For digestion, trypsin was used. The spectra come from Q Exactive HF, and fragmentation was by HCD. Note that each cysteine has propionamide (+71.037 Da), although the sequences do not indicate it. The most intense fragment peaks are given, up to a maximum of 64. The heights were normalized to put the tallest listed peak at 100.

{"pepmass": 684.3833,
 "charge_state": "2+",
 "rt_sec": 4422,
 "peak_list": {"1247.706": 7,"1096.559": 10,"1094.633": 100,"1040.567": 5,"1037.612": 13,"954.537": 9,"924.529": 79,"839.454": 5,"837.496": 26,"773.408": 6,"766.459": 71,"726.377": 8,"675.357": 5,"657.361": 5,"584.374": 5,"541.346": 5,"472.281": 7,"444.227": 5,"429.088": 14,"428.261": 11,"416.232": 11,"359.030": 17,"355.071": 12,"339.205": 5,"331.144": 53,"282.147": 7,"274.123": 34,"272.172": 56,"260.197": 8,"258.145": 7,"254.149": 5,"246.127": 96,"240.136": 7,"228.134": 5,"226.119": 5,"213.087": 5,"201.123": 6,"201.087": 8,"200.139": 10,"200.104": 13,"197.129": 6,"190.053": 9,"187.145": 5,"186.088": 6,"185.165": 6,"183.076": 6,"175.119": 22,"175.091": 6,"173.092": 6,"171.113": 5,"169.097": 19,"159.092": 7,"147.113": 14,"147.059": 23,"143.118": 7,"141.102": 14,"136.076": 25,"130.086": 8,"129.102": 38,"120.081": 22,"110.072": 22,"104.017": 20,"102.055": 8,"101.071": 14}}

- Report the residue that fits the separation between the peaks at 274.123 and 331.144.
  That is a gap of 57.021, so it matches glycine (G) (residue mass 57.021).

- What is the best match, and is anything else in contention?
  CVGLSAPQLGVPR (0.99)

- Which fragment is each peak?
  101.071: Q immonium, 141.102: int AP-CO, 143.118: int GL-CO, 147.059: a1, 169.097: int AP, 171.113: int GL, 175.119: y1, 197.129: int VP, 201.123: int LS, 226.119: int PQ, 240.136: int GLS-H2O, 246.127: a2, 254.149: int GVP, 258.145: int GLS, 272.172: y2, 274.123: b2, 331.144: b3, 339.205: int PQL, 416.232: a4, 428.261: y4, 444.227: b4, 541.346: y5, 766.459: y7, 837.496: y8, 924.529: y9, 1037.612: y10, 1094.633: y11

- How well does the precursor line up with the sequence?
  With a calculated m/z of 684.3768, the error comes to +9.5 ppm.